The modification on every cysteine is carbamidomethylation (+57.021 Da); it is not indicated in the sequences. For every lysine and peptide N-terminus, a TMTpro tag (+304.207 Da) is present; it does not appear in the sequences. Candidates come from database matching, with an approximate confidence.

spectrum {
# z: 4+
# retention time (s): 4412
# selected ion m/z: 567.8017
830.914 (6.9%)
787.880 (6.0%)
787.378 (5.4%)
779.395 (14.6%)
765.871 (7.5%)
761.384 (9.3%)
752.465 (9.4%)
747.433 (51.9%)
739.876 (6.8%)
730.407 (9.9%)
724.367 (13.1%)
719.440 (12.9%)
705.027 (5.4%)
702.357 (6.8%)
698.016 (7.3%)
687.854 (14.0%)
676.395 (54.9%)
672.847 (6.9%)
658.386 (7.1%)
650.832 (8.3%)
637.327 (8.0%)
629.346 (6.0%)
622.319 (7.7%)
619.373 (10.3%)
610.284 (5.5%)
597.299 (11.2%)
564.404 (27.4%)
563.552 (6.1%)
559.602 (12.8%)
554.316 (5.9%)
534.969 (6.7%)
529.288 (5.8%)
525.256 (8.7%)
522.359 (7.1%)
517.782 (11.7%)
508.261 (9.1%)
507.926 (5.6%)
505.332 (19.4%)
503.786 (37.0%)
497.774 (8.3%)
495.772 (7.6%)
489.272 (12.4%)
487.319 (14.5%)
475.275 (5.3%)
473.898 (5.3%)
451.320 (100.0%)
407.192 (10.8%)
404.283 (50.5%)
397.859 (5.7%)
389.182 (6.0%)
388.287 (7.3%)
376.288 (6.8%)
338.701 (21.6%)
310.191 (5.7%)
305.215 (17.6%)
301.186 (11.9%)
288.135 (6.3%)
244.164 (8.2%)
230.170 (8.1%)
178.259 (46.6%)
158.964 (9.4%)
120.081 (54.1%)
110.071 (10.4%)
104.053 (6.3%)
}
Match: VTNGAFTGEISPGMIK, carrying a calcium ion in place of two protons (+37.947 Da) at an undetermined site
Reliability: strong
Also possible: none
Protein: Triosephosphate isomerase (Tpi1, P17751)
Position in protein: 70-85
Neutral mass: 2267.178 Da
Ions assigned: y1 = 451.32; y2 = 564.40; y4 = 752.47; y9++ = 637.33; y10++ = 687.85; y11++ = 761.38; b1 = 404.28; b2 = 505.33; b3 = 619.37; b4 = 676.40; b5 = 747.43; b2-H2O = 487.32; b4-H2O = 658.39; b5-NH3 = 730.41; a1 = 376.29; a5 = 719.44; prec-NH3++++ = 563.55; immonium M = 104.05; immonium F = 120.08; intact tag = 305.22

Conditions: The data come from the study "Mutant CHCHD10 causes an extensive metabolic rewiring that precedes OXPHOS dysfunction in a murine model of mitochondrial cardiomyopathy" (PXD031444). Origin (species): Mus musculus. Sample conditions: material: heart. Digestion was done with trypsin. MS/MS on Orbitrap Fusion Lumos, fragmentation by HCD.